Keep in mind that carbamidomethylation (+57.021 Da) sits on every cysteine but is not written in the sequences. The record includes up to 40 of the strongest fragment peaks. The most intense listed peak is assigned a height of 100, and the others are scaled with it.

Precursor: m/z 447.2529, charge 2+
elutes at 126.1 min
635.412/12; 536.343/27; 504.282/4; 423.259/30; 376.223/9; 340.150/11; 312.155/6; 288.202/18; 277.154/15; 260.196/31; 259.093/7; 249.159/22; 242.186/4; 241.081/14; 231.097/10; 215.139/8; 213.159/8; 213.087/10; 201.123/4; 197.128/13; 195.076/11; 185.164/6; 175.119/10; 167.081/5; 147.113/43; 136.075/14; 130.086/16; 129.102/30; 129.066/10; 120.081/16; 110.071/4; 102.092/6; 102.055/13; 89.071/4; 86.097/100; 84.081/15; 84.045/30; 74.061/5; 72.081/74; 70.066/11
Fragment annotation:
- y1, 147.113
- y2, 260.196
- y3, 423.259
- y4, 536.343
- y5, 635.412
- b2, 259.093
- y1-H2O, 129.102
- y1-NH3, 130.086
- y2-H2O, 242.186
- b2-H2O, 241.081
- b3-H2O, 340.150
- a1, 102.055
- a2, 231.097
- internal-VL-CO, 185.164
- internal-VL, 213.159
- internal-LY-CO, 249.159
- internal-LY, 277.154
- internal-VLY, 376.223
- Imm-V, 72.081
- Imm-E-H2O, 84.045
- Imm-K-NH3, 84.081
- Imm-L/I, 86.097
- Imm-Y, 136.075
First choice: EEVLYIK
How sure: 98%
Other contenders: none
Mods: none
Explained intensity: 79%
Backbone bonds with an ion: 5 of 6
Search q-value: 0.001
Source protein: Tubulin-specific chaperone A (tbca, Q7ZV25)
Residues: 22-28

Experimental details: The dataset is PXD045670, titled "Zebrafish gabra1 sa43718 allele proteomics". Sample origin: Danio rerio. Sample details: material: whole brain homogenate. Digestion protease: trypsin. The instrument was Q Exactive.